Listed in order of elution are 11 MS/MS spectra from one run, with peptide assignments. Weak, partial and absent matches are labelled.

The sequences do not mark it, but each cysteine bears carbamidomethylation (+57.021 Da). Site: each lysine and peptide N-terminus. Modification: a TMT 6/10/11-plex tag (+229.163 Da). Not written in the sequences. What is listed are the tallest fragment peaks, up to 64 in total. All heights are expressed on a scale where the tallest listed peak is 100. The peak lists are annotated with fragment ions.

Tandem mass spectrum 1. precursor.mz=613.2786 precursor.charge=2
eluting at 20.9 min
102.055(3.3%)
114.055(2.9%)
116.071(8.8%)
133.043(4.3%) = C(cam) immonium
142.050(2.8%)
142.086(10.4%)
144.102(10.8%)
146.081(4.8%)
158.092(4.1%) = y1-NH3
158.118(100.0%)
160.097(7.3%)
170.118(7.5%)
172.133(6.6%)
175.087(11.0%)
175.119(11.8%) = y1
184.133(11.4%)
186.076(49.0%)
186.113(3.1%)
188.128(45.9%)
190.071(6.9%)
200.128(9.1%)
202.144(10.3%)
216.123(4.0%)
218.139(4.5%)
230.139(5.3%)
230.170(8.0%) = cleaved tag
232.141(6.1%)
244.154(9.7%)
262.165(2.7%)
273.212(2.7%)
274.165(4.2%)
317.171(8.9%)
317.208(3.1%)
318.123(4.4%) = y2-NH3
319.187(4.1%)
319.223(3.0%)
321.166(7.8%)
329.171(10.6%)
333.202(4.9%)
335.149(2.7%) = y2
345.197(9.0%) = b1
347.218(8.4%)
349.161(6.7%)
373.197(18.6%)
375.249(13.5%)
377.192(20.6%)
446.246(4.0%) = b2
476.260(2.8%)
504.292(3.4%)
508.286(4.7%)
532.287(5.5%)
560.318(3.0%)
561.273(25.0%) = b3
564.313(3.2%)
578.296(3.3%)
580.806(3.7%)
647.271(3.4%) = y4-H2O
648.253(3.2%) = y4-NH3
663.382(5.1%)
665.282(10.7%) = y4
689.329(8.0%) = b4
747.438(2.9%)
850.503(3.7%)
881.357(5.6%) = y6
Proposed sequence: DTDQW[Oxidation]CR
Reliability: 90%
Modified residues: oxidation on W5; Matched intensity: 17%; Backbone bonds with an ion: 6 of 6

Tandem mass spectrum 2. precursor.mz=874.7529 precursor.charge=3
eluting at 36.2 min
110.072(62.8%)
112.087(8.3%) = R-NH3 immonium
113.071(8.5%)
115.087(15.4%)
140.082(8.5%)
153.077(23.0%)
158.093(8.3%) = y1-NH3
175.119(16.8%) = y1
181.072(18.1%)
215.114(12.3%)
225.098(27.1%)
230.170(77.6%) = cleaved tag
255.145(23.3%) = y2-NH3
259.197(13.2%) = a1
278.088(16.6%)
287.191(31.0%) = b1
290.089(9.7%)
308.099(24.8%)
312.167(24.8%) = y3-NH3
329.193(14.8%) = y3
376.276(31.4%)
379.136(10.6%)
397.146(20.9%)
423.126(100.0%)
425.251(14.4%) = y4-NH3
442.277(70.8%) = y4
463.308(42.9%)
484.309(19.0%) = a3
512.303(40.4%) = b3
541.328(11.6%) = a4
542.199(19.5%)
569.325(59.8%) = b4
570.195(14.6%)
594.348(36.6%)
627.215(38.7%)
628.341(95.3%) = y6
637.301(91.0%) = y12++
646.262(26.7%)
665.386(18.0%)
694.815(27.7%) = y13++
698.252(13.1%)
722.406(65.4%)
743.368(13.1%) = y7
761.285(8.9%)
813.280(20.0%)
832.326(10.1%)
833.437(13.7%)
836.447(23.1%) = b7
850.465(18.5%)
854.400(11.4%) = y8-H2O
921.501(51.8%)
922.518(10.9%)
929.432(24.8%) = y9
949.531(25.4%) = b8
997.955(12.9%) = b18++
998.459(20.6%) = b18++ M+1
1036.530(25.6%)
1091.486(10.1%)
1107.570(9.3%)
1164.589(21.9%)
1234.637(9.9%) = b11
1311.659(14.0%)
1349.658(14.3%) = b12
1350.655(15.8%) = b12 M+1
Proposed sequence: GPQGPP[Oxidation]GLP[Oxidation]GDDGMRGEDGEIGPR
Reliability: 70%
Other possibilities: something unlisted 30%

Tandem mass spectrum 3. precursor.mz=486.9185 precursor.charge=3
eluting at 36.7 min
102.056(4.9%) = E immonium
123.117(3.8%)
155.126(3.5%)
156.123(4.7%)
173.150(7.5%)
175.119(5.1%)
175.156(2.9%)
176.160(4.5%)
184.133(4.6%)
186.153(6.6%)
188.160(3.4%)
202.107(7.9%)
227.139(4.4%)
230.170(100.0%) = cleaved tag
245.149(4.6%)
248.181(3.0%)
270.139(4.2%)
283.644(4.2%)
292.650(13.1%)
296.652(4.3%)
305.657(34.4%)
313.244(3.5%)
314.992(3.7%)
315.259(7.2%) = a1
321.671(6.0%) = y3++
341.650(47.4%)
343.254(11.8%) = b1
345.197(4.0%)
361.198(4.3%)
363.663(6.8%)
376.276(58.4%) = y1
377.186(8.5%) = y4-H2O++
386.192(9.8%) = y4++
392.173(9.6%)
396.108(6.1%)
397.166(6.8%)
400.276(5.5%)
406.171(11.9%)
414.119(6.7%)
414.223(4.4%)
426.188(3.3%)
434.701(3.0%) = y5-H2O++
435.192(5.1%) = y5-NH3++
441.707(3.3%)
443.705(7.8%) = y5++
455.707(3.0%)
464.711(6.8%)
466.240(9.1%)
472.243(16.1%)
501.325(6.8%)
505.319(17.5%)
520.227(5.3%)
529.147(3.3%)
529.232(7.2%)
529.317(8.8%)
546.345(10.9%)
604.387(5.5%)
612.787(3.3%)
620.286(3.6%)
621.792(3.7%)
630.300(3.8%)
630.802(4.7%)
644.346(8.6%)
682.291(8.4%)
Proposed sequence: LTEDEVEK with a calcium ion in place of two protons (+37.947 Da) (unlocalised)
Reliability: 90%

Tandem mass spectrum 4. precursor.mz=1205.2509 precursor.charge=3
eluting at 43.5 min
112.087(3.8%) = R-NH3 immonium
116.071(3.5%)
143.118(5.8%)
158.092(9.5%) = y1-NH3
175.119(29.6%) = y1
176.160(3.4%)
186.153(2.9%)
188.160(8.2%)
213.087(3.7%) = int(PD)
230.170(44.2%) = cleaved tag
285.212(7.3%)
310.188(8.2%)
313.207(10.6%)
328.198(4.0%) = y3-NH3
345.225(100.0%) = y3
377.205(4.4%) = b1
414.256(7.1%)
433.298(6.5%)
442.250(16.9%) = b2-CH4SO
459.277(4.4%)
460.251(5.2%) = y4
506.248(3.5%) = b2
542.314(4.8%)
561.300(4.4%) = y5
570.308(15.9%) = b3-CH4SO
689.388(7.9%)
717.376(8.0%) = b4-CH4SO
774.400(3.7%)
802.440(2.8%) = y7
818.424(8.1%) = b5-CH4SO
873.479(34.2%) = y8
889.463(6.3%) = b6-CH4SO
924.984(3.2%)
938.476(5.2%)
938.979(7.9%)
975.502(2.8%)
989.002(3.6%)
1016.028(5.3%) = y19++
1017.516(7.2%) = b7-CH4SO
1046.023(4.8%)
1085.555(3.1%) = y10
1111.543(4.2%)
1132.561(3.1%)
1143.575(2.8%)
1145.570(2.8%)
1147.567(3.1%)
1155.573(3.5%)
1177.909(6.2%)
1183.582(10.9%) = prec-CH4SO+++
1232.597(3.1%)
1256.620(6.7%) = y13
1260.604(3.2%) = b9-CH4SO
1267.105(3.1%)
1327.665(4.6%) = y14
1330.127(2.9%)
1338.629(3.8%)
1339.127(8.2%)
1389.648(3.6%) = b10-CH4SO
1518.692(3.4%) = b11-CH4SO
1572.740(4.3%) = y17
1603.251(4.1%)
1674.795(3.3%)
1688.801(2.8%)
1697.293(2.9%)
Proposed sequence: M[Oxidation]EQFTAQNEEEKTGGMAGGGPDALQTDGLR isolated at M+1
Reliability: 85%
Other possibilities: something unlisted 15%
Modified residues: oxidation on M1; Matched intensity: 68%; Backbone bonds with an ion: 13 of 29

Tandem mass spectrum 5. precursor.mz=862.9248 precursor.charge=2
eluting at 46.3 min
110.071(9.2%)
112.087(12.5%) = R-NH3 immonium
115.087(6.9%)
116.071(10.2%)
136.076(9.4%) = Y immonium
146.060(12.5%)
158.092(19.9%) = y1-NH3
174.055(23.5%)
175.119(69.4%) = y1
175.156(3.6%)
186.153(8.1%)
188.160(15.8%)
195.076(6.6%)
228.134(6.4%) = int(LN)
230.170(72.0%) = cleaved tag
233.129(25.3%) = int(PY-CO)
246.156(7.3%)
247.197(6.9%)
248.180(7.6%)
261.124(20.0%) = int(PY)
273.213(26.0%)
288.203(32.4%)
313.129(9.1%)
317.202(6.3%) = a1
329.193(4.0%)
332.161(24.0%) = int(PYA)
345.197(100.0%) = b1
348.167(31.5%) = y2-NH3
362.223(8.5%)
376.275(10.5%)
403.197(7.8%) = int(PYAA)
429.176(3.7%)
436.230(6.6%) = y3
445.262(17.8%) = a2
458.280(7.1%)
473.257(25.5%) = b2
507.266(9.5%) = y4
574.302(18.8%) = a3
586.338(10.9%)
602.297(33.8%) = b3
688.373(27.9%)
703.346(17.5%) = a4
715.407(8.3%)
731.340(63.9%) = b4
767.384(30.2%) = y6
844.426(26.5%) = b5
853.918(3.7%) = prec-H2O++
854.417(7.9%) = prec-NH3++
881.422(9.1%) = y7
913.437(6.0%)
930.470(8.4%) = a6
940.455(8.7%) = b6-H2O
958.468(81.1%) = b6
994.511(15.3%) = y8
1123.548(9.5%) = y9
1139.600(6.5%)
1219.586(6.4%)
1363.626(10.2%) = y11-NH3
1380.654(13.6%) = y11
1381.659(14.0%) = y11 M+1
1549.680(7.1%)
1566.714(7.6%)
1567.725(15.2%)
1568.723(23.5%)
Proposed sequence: DQEELNPYAAW[Trp->Kynurenin]R
Reliability: 90%
Modified residues: oxidation to kynurenine on W11; Matched intensity: 71%; Backbone bonds with an ion: 9 of 11

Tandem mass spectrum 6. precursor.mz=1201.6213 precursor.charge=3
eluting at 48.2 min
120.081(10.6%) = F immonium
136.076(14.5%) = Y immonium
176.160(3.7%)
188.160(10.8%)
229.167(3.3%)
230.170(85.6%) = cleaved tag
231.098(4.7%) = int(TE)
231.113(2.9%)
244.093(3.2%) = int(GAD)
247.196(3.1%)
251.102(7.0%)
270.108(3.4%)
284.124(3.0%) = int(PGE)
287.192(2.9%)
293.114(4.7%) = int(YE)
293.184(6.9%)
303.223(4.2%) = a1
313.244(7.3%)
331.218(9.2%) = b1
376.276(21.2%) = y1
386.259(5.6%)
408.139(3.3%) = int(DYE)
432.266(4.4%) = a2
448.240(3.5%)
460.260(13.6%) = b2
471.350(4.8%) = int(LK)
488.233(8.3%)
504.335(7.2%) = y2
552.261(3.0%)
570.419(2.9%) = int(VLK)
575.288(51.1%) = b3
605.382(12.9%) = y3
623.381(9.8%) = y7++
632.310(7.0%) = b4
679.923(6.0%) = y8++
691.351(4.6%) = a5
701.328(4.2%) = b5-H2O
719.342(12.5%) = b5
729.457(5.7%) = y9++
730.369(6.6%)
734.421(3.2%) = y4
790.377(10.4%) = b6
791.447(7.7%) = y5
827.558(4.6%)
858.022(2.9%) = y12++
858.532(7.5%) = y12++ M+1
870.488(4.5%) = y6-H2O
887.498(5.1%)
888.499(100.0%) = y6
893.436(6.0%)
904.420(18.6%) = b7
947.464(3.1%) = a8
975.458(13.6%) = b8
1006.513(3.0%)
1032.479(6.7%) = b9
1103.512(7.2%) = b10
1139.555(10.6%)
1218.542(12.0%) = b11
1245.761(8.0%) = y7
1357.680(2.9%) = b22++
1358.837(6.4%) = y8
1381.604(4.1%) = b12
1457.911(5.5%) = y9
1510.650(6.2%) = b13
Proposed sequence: TEDGSANAGADYEFTEGTVVLKPGETQK isolated at M+1
Reliability: 99%
Modified residues: only the fixed ones; Matched intensity: 83%; Backbone bonds with an ion: 23 of 27

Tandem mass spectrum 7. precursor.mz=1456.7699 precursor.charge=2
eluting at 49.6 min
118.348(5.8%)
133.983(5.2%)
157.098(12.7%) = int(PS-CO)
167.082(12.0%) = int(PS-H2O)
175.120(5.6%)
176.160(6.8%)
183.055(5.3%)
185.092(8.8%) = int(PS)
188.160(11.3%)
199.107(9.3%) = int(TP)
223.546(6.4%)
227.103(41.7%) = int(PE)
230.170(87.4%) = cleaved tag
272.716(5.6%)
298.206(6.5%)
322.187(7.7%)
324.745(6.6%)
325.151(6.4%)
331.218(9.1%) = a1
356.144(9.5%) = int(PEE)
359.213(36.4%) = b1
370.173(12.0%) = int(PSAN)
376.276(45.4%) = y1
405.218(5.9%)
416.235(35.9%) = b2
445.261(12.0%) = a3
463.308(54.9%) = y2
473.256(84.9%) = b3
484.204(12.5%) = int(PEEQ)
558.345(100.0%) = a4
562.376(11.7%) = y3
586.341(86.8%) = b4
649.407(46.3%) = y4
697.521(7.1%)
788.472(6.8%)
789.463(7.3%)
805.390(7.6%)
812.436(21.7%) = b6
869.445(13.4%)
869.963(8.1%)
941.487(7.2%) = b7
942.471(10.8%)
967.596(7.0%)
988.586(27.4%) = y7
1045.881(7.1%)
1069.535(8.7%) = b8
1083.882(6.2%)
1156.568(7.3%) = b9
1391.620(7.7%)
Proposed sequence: EGGLPEEQSLTPSPSANPEISVSK isolated at M+1
Reliability: 98%
Modified residues: only the fixed ones; Matched intensity: 82%; Backbone bonds with an ion: 13 of 23

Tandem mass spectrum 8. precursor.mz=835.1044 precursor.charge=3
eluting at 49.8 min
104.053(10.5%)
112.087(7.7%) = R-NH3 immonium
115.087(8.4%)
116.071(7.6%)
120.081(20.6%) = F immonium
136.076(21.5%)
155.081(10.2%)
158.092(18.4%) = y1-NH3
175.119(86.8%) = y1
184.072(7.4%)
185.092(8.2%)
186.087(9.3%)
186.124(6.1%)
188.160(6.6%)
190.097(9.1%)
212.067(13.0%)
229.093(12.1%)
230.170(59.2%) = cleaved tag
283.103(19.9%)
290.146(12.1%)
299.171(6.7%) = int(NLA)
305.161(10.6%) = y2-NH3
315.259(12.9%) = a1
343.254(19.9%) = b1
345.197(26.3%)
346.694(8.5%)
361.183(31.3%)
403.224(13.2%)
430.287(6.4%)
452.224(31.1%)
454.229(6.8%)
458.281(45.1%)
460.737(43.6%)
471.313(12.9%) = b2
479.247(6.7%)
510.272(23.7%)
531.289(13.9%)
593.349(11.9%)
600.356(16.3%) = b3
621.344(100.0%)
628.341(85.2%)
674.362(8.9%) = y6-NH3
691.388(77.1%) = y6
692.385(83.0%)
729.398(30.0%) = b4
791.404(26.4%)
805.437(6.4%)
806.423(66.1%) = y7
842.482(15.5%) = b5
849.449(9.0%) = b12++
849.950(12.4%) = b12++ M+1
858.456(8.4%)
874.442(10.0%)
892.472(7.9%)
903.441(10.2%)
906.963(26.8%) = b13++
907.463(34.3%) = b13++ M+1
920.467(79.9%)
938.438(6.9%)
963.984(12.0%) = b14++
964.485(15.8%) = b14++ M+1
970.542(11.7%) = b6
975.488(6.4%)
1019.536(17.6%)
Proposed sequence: LQEEIQLREEAEN[Deamidated]NLAAFR
Reliability: 99%
Modified residues: deamidation on N13; Matched intensity: 40%; Backbone bonds with an ion: 10 of 18

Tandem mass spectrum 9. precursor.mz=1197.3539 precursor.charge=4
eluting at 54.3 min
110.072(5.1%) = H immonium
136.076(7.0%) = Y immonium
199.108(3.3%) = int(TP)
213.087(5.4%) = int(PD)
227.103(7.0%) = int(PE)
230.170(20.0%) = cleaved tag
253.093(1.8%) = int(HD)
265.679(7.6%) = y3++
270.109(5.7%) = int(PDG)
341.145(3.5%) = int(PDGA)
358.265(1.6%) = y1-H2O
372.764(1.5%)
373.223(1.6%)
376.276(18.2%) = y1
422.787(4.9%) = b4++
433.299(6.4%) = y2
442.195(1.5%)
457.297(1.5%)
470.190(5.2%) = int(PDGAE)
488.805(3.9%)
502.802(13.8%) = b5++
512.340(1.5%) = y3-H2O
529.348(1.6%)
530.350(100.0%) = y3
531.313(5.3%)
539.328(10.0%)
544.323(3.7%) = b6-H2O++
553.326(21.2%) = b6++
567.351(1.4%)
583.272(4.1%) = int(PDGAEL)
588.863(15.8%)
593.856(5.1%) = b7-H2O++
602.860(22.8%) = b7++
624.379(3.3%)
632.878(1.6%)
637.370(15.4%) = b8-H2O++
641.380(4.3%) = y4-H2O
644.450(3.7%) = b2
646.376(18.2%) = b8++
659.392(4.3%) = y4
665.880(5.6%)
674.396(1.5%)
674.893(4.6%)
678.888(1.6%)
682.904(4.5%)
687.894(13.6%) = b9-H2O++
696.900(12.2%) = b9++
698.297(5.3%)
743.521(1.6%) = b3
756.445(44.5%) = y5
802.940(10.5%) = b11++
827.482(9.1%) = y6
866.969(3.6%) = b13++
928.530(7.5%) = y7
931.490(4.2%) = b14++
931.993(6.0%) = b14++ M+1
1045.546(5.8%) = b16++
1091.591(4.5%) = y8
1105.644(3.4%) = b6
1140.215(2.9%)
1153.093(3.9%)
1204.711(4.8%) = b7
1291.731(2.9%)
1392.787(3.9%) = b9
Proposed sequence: GKVTCTVSTPDGAELDVDVVENHDGTFDIYYTAPEPGK isolated at M+2
Reliability: 95%
Modified residues: only the fixed ones; Matched intensity: 85%; Backbone bonds with an ion: 20 of 37

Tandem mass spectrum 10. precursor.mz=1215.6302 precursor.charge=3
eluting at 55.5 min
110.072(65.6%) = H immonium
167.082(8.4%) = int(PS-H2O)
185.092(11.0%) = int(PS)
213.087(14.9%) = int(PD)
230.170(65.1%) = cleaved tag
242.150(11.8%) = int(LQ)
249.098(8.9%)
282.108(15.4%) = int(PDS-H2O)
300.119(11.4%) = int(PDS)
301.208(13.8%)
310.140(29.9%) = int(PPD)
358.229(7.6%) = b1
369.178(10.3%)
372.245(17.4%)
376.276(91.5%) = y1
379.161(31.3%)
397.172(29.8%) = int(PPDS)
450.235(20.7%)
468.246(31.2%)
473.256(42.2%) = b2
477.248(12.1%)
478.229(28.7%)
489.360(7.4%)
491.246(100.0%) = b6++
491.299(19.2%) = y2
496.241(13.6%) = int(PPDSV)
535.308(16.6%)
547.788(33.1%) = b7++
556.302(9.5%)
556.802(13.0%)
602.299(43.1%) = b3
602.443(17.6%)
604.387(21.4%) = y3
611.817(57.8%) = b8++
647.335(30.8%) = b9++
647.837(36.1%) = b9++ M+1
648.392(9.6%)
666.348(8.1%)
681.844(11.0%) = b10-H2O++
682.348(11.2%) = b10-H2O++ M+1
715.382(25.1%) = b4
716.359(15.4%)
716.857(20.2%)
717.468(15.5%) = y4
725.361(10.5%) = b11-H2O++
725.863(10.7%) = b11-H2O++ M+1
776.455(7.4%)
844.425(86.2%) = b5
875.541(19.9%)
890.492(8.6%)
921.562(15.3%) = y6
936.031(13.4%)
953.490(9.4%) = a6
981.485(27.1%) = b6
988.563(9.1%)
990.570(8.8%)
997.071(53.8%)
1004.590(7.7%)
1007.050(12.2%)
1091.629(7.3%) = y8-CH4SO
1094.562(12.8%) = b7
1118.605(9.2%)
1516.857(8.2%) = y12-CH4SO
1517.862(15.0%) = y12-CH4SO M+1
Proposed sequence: QDEIEHLQASSVPPDSVPSLQSM[Oxidation]GFLLDK isolated at M+3
Reliability: 60%
Other possibilities: QDEIEHLQASSVPPDSVPSLQ[Deamidated]SM[Oxidation]GFLLDK isolated at M+2 25%; something unlisted 15%

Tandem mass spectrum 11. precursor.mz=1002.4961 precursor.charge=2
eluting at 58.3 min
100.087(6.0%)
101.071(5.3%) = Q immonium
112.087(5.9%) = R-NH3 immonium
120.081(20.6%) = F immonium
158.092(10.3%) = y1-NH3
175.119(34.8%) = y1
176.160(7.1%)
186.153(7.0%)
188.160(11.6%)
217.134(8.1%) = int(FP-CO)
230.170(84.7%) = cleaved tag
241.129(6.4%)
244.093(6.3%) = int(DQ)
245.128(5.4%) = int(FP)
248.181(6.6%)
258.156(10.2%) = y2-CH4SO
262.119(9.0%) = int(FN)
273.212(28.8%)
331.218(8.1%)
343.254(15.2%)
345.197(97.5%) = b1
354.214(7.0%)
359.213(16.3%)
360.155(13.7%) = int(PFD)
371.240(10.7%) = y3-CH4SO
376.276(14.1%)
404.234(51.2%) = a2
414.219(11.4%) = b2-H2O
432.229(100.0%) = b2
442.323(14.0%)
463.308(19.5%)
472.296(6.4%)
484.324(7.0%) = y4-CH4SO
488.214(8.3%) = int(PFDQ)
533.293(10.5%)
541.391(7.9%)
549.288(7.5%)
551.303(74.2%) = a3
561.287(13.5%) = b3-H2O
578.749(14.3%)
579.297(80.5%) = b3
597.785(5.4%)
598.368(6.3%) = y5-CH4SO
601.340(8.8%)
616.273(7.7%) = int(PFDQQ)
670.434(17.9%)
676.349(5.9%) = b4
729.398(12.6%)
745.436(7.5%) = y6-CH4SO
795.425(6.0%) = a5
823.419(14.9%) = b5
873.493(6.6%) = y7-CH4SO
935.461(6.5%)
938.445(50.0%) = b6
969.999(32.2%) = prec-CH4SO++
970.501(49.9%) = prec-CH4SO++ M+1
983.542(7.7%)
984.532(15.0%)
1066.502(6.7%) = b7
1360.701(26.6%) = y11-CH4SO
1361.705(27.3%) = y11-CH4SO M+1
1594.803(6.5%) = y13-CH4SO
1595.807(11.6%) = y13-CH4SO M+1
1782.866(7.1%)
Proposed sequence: DSFPFDQQFNILM[Oxidation]R isolated at M+1
Reliability: 90%
Other possibilities: DSFPFDQQFN[Deamidated]ILM[Oxidation]R 10%
Modified residues: oxidation on M13; Matched intensity: 76%; Backbone bonds with an ion: 8 of 13

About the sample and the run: Sample source (organism): Mus musculus. Experimental condition: strain: C57BL/6 background; material: tibialis anterior muscle; health: mixed: healthy and Duchenne muscular dystrophy models; time: 16 weeks of age; multiplexed genotypes: wild type, mdx, mdx52 (3 mice each); fraction: IEF fraction 20. The proteins underwent trypsin digestion. Peptides were fragmented with HCD and the spectra were recorded on Q Exactive.